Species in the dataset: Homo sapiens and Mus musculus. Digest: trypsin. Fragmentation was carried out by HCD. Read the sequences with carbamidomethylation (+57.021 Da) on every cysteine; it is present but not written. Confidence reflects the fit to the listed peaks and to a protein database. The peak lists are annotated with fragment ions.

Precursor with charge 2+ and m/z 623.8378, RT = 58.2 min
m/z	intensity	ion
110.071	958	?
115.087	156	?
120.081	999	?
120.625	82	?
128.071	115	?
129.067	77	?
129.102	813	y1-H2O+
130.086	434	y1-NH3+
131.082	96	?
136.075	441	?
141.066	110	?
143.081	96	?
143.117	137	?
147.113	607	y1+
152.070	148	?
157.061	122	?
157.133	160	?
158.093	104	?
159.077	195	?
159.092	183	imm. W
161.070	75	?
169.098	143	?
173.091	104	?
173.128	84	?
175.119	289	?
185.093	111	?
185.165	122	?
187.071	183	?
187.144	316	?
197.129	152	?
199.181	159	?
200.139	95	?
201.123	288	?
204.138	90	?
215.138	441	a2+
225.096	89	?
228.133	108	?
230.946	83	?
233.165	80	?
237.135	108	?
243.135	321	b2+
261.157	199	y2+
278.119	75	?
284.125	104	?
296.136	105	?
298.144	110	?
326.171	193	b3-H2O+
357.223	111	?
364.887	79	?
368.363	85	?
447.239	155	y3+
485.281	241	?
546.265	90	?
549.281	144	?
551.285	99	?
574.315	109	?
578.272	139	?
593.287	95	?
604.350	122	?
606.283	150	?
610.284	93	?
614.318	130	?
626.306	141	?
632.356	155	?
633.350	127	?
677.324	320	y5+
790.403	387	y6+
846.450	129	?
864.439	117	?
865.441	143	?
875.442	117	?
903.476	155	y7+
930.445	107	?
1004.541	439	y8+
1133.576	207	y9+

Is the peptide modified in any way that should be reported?
Nope.

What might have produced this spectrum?
IETLLTEWNK (99%)

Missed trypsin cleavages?
The peptide contains none.

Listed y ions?
y1, y2, y3, y5, y6, y7, y8 and y9.

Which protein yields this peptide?
DmX-like protein 2 (DMXL2, Q8TDJ6, Homo sapiens), residues 495 to 504 (not unique: other genes encoding it, 1).

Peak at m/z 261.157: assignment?
m/z 261.157 represents y2+, namely the last 2 residues (NK), charge 1+.